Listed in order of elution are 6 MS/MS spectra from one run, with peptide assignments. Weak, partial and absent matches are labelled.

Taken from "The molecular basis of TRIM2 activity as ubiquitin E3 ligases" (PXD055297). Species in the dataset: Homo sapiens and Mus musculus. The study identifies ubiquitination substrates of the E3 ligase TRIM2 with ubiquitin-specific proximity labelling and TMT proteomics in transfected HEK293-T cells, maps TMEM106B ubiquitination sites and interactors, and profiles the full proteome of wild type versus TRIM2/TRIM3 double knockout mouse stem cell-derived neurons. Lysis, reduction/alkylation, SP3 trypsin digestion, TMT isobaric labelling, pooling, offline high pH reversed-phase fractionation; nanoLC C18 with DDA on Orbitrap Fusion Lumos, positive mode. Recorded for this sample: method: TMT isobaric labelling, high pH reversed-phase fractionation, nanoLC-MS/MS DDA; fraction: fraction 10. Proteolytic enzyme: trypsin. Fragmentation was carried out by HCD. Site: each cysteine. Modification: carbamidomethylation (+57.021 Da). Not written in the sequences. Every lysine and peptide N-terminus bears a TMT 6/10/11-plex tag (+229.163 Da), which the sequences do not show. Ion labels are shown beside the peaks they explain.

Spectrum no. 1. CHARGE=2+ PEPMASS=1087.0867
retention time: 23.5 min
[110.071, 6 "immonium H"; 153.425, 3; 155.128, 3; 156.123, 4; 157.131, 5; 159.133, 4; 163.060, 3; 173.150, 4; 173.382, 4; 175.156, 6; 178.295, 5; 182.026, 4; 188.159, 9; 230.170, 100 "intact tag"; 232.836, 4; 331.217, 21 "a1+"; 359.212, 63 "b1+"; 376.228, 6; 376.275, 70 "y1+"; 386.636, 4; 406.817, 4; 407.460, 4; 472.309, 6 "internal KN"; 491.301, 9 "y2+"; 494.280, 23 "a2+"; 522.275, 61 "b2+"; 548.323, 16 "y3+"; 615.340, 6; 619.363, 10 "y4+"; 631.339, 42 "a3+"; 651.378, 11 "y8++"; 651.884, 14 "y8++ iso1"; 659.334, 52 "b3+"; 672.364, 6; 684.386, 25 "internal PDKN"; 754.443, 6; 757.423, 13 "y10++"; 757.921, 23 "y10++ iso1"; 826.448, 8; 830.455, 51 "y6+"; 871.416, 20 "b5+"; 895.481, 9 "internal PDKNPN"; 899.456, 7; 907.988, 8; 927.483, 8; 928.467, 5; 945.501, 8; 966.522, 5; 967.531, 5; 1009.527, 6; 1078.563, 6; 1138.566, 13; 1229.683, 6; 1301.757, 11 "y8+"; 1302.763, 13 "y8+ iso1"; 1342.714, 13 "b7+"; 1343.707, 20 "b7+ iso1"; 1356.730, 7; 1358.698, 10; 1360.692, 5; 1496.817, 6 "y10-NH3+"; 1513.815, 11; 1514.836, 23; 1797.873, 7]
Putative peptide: EYHPDKNPNAGDK as its M+1 isotope (very high)
Modifications: only the fixed ones | Theoretical neutral mass: 2171.1580 Da | Bonds covered: 9 of 12 | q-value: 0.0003 | Neutral mass: 2172.159 Da (M+1 peak) | Order taken from the database: P4-D5, K6-N7, P8-N9

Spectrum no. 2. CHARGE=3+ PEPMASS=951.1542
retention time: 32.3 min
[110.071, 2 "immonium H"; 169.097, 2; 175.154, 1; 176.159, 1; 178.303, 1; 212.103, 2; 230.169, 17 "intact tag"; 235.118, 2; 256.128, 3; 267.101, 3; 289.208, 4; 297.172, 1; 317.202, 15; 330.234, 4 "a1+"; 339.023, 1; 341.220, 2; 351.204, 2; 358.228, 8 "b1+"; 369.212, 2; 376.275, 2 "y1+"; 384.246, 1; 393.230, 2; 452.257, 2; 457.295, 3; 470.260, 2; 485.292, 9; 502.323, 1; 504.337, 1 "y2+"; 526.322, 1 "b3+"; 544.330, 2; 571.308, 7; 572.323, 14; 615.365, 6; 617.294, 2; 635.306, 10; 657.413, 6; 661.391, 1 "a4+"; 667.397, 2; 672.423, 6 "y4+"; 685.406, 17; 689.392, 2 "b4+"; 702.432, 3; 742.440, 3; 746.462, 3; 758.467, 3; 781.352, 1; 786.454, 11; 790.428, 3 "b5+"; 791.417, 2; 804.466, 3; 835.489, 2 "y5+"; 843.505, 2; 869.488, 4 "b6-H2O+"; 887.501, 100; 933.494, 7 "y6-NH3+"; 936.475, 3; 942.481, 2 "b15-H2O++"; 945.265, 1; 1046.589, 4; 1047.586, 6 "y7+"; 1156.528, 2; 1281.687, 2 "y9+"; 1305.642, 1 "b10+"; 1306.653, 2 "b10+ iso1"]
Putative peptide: QPAYTPTTTDHQPHPN(+0.98)YPAQK (low); or QPAYTPTTTDHQPHPNYPAQK as its M+1 isotope (low)
The 1 Da shift has two readings: isotope or deamidation.
From protein: Protein kinase C binding protein 1 (Zmynd8, Q80Y82) | Neutral mass: 2850.441 Da

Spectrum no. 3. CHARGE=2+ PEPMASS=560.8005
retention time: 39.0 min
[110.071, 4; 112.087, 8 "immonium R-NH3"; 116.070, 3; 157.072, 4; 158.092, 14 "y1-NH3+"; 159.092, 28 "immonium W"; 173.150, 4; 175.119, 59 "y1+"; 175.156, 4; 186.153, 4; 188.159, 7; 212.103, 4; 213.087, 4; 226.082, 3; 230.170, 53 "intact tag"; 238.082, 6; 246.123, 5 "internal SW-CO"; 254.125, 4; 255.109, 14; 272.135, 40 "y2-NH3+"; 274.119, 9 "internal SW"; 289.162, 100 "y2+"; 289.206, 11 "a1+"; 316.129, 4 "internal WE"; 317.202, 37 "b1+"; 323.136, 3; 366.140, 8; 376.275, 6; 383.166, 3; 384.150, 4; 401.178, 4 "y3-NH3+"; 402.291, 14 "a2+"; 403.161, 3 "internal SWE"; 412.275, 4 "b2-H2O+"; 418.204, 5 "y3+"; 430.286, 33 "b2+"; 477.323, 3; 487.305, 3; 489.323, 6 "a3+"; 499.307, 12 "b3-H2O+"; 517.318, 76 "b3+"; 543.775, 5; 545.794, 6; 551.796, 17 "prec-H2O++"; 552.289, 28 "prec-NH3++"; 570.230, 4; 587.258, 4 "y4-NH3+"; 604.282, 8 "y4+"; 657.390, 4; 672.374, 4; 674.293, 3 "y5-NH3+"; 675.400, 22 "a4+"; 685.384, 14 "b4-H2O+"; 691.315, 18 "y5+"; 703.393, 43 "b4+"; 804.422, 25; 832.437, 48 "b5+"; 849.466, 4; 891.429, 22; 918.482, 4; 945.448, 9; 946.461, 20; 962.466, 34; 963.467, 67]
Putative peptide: SISWENR (very high)
Modifications: only the fixed ones | Theoretical neutral mass: 1119.5876 Da | Bonds covered: 6 of 6 | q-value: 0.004 | From protein: Ribosomal biogenesis protein LAS1L (Las1l, A2BE28) | Neutral mass: 1119.586 Da | Order taken from the database: none

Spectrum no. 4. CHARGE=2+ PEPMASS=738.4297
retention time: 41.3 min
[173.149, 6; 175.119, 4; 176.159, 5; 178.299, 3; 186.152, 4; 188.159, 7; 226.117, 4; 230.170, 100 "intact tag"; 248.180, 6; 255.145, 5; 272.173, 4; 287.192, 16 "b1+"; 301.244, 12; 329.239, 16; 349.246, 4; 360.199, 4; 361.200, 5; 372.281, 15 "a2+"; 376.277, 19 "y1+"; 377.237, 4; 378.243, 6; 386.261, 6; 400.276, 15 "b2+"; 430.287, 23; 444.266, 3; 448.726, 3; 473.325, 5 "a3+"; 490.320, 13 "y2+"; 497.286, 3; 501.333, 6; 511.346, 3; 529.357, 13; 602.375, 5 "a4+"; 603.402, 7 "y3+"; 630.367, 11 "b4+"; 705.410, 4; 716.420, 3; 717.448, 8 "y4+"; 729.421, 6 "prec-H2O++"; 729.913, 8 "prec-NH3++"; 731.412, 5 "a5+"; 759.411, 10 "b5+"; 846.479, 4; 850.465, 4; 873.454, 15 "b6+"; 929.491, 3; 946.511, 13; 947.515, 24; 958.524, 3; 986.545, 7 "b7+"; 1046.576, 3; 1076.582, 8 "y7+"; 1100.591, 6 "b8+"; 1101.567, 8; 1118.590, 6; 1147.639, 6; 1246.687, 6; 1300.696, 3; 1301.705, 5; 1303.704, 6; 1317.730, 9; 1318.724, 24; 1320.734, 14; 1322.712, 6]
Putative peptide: GITEENLNK (very high)
Modifications: only the fixed ones | Theoretical neutral mass: 1474.8397 Da | Bonds covered: 7 of 8 | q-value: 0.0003 | From protein: Syntaxin-binding protein 1 (STXBP1, P61764) | Neutral mass: 1474.845 Da | Order taken from the database: T3-E4

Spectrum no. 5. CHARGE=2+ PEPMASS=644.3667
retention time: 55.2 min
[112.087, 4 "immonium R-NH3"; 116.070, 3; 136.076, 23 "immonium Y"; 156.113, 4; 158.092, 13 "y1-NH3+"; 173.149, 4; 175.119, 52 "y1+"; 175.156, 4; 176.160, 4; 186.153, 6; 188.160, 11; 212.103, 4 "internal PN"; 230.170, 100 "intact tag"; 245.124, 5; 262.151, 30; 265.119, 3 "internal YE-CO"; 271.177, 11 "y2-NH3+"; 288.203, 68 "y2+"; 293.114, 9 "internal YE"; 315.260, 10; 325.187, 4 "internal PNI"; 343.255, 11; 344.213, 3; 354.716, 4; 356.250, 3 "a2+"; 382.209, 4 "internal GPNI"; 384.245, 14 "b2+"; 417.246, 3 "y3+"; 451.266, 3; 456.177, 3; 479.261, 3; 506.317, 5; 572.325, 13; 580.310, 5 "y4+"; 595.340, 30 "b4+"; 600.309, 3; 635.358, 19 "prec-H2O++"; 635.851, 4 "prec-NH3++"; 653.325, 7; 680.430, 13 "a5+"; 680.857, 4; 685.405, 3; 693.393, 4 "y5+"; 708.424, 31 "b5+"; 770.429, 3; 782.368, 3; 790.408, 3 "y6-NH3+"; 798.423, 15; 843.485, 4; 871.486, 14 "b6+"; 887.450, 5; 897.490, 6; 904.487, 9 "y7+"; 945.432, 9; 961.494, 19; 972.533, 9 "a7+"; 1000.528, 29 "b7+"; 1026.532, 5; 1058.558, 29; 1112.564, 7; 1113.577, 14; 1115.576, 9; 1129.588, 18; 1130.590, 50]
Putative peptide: PGPNIYELR (very high)
Modifications: only the fixed ones | Theoretical neutral mass: 1286.7186 Da | Bonds covered: 6 of 8 | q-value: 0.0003 | Neutral mass: 1286.719 Da | Order taken from the database: P1-G2, P3-N4

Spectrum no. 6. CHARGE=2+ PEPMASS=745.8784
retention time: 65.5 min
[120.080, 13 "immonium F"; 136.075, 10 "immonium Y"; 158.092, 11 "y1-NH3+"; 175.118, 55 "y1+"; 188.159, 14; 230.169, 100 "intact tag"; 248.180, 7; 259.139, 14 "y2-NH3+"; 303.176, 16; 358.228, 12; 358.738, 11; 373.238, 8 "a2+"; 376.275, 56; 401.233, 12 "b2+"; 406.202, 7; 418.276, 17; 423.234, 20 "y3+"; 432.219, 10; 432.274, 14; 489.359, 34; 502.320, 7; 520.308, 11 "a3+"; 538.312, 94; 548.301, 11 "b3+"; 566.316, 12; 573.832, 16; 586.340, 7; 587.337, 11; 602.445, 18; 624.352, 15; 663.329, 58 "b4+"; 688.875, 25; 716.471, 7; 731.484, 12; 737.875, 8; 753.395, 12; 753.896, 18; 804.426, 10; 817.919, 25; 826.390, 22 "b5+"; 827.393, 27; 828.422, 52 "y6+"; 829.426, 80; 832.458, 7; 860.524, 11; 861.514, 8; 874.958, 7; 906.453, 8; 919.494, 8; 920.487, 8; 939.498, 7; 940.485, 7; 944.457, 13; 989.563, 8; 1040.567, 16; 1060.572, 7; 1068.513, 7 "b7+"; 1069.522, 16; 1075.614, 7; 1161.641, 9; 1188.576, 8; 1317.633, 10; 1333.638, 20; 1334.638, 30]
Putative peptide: GNFN(+0.98)YIEFTR (very high)
Modifications: deamidation on N4 | Theoretical neutral mass: 1489.7404 Da | Bonds covered: 6 of 9 | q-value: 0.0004 | Neutral mass: 1489.742 Da | Order taken from the database: G1-N2, I6-E7, F8-T9